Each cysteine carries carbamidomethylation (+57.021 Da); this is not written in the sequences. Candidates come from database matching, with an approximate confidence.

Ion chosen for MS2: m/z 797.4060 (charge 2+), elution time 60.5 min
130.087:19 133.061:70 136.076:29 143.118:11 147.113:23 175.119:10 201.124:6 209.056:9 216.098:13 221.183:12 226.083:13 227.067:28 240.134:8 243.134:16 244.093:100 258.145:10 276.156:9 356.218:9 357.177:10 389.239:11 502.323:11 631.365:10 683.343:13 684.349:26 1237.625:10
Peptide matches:
#1 DQLSDQYLELLEK (99%)
Calculated monoisotopic mass: 1592.7934 Da
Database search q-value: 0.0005
Source protein: Coiled-coil domain-containing protein 93 (CCDC93, F6VF38)
Stretches of unproven order: D1-Q2, S4-L8
Peak annotations: y1-NH3 at 130.09; Imm-Y at 136.08; y1 at 147.11; int(LS) at 201.12; a2 at 216.10; b2-H2O at 226.08; b2-NH3 at 227.07; int(LE) at 243.13; b2 at 244.09; y2-H2O at 258.15; y2 at 276.16; int(LEL) at 356.22; b3 at 357.18; y3 at 389.24; y4 at 502.32; y5 at 631.37; y10 at 1237.63

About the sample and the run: Species of origin: Equus caballus. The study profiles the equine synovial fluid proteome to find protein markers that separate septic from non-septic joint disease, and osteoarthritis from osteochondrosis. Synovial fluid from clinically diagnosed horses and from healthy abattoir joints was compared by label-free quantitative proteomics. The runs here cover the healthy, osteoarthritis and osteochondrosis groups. Sample conditions: material: synovial fluid; health: healthy; collection: post mortem, abattoir; extract: ProteoMiner low-abundance protein enrichment, on-bead tryptic digest. Protease for the digest: trypsin. Analysis was carried out on Q Exactive.